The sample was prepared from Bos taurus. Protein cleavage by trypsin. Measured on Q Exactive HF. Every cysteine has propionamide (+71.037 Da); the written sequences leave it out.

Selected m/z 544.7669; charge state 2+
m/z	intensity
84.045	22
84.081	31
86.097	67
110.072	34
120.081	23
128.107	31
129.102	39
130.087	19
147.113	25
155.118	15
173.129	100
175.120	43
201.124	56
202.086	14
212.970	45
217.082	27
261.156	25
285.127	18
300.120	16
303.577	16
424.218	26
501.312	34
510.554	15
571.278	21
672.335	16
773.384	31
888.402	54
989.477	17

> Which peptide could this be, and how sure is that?
VTDTTFYGGK
Reliability: very high

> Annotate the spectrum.
84.081 immonium K-NH3, 120.081 immonium F, 129.102 y1-H2O, 130.087 y1-NH3, 147.113 y1, 173.129 a2, 201.124 b2, 217.082 int(TD), 261.156 y3, 424.218 y4, 672.335 y6, 773.384 y7, 888.402 y8

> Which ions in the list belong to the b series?
b2.

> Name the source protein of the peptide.
von Willebrand factor A domain-containing protein 8 (VWA8, F1MIM5), residues 1364 to 1373.